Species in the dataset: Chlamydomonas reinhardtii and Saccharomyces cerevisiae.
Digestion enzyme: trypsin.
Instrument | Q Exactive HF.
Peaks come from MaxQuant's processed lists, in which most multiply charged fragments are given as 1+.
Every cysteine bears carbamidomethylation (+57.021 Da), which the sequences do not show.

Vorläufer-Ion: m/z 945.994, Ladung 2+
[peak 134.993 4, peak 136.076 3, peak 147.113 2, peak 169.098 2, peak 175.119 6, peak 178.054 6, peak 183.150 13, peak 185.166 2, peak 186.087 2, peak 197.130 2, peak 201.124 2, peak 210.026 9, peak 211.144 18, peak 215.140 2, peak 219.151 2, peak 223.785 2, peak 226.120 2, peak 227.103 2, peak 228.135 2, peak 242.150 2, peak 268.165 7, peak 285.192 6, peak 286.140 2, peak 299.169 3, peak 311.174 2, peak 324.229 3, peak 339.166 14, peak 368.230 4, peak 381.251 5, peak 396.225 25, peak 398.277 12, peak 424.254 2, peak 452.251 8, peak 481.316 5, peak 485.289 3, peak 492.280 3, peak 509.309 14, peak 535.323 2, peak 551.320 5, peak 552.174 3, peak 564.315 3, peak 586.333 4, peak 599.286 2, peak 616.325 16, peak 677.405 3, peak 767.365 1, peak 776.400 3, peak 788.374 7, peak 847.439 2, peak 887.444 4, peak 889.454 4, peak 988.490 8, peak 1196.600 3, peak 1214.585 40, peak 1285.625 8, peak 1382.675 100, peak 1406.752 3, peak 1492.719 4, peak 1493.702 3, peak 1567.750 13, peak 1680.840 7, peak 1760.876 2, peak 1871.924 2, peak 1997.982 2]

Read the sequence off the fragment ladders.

Precursor m/z = 945.994, charge = 2+, neutral mass = 1889.973 Da.

y series read C-terminus first; origin at water plus a proton (19.018):
y1 175.119: +156.101 = R
y(n) 616.325: +441.206 = unidentified residues
y(n) 788.374: +172.049 = a mass that would fit D + G
y(n) 887.444: +99.070 = V
y(n) 988.490: +101.046 = T
y(n) 1214.585: +226.095 = a mass that would fit E + P
y(n) 1285.625: +71.040 = A
y(n) 1382.675: +97.050 = P
y(n) 1567.750: +185.075 = a mass that would fit A + N, or G + Q
y(n) 1680.840: +113.090 = L/I
Mass difference, last y ion to MH+: 210.14 = a mass that would fit L/I + P

b series, reading in from the N-terminus, initial value a proton (1.007):
b2 211.144: +210.137 = a mass that would fit L/I + P
b3 324.229: +113.085 = L/I
b4 381.251: +57.022 = G
b5 509.309: +128.058 = Q
b7 677.405: +168.096 = a mass that would fit A + P

So far the sequence reads [gap 210.137]LGQPA[gap 226.095]TV[gap 172.049][gap 441.206]R, with masses in place of the unread parts. L stands for leucine or isoleucine, which have the same mass.

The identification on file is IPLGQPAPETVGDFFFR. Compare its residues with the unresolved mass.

210.137 Da is IP, whose residues add up to 210.137.
226.095 Da is PE, whose residues add up to 226.095.
172.049 Da is GD, whose residues add up to 172.048.
441.206 Da is FFF, whose residues add up to 441.205.
Calculated mass 1889.968 Da; observed 1889.973 Da.

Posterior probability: 99%
Identified fragments:
169.098 → int PA
175.119 → y1
183.150 → a2
186.087 → int GQ
201.124 → int TV
211.144 → b2
226.120 → int QP
227.103 → int PE
268.165 → int PLG
299.169 → int LGQ
324.229 → b3
381.251 → b4
396.225 → int PLGQ
481.316 → a5
492.280 → b5-NH3
509.309 → b5
564.315 → int PLGQPA
616.325 → y4
677.405 → b7
788.374 → y6
887.444 → y7
889.454 → y16^2+
988.490 → y8
1214.585 → y10
1285.625 → y11
1382.675 → y12
1492.719 → y13-H2O
1493.702 → y13-NH3
1567.750 → y14
1680.840 → y15
1760.876 → y16-NH3